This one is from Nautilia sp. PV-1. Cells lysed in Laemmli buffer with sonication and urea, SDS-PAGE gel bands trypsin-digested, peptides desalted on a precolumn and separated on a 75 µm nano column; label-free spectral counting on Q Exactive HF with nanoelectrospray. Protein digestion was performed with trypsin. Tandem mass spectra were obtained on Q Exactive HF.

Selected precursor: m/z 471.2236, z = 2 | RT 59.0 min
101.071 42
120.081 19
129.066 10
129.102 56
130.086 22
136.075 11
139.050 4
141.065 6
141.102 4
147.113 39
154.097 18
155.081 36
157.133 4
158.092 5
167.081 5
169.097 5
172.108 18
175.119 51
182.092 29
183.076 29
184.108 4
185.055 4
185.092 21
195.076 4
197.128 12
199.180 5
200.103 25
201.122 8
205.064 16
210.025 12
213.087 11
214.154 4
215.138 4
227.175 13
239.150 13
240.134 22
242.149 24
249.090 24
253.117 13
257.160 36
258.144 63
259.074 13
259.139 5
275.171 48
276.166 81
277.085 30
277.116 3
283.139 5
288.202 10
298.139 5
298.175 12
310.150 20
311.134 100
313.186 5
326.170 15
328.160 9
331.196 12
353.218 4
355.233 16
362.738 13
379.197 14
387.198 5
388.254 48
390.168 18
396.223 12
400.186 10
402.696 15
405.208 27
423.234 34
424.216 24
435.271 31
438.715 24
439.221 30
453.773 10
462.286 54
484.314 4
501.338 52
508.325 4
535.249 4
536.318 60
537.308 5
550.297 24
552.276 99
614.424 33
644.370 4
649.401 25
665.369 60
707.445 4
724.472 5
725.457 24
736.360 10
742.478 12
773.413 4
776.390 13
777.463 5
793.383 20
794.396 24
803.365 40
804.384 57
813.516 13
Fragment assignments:
| m/z | ion |
|---|---|
| 175.119 | y1 |
| 276.166 | y2 |
| 405.208 | y3 |
| 552.276 | y4 |
| 794.396 | y6 |
| 277.085 | b2 |
| 390.168 | b3 |
| 158.092 | y1-NH3 |
| 259.139 | y2-NH3 |
| 387.198 | y3-H2O |
| 535.249 | y4-NH3 |
| 776.390 | y6-H2O |
| 213.087 | b2-CH4SO |
| 259.074 | b2-H2O |
| 326.170 | b3-CH4SO |
| 249.090 | a2 |
| 439.221 | prec-CH4SO^2 |
| 120.081 | imm F |
Top hit: M(ox)ELFETR
Assignment confidence: 0.99
Other possibilities: none found
Theoretical neutral mass: 940.4324 Da
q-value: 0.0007
Observed mass: 940.433 Da
Order not shown by the fragments: none